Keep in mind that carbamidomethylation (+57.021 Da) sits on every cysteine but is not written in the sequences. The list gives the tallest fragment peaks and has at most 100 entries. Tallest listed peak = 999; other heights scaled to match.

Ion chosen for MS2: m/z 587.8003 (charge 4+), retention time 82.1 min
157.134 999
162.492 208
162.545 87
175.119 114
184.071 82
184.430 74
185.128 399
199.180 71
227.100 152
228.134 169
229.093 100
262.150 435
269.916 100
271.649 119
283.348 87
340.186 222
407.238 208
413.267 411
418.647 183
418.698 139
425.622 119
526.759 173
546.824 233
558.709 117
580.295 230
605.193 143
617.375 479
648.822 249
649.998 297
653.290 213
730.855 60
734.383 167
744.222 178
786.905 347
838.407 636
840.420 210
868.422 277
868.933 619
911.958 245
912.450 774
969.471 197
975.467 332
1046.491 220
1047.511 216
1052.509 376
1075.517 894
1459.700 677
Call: ALLNNSYLYHLAHGKDFESR, 99%
Mods: none
Molecular formula: C106H158N30O31
Calculated mass: 2347.1709 Da
Error: +0.5 ppm
Matched intensity: 43%
Backbone bonds with an ion: 13 of 19
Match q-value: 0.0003
Precursor neutral mass: 2347.172 Da
Fragment ions:
y1	175.119
y2	262.150
y5	653.290
y7	838.407
y8	975.467
y9	1046.491
y10(2+)	580.295
y11(2+)	648.822
y12	1459.700
y13(2+)	786.905
y14(2+)	868.422
y15(2+)	911.958
b2	185.128
a2	157.134
int(LN)	228.134
int(NN)	229.093

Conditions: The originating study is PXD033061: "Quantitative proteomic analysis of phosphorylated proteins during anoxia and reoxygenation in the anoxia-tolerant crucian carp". The specimen is from Carassius carassius. Digestion of the proteins employed trypsin. Tandem mass spectra were obtained on Q Exactive.